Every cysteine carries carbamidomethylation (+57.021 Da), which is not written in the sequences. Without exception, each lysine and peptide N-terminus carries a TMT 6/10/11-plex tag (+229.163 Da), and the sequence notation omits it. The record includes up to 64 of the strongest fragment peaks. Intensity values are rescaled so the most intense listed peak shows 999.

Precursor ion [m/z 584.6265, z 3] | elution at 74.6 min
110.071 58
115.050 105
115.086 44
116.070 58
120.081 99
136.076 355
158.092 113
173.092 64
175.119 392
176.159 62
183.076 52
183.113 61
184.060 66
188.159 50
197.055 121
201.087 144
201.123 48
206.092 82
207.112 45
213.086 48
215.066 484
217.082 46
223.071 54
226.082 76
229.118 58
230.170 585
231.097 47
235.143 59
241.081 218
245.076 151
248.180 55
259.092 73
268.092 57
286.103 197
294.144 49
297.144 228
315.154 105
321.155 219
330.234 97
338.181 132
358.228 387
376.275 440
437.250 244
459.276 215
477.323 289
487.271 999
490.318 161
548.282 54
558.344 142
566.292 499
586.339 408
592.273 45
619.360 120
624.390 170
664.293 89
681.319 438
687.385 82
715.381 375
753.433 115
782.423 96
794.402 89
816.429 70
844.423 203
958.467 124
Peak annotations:
136.08  immonium Y
158.09  y1-NH3
175.12  y1
201.12  internal EV-CO
217.08  internal N[Deamidated]E-CO
229.12  internal EV
230.17  intact tag
231.10  internal EE-CO
241.08  internal EE-H2O
245.08  internal N[Deamidated]E
259.09  internal EE
321.16  y2-NH3
330.23  a1
338.18  y2
358.23  b1
437.25  y3
459.28  a2
487.27  b2
548.28  y4-H2O
558.34  a3
566.29  y4
586.34  b3
664.29  y5-NH3
681.32  y5
687.39  a4
715.38  b4
794.40  y6
816.43  a5
844.42  b5
958.47  b6
Likeliest peptide: QEVEENLN[Deamidated]EVYR
Certainty: 99%
Theoretical neutral mass: 1750.8576 Da | Intensity explained: 64% | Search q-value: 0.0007 | Species: Homo sapiens | Observed mass: 1750.858 Da | Stretches of unproven order: none

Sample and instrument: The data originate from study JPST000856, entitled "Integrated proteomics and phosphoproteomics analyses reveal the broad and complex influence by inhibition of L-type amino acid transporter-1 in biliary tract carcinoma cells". The biological source of the sample is Homo sapiens. Sample conditions: strain: KKU-213; material: biliary tract cancer cells; extract: whole proteome. The digest was prepared with trypsin. The mass spectrometer used for acquisition was Q Exactive.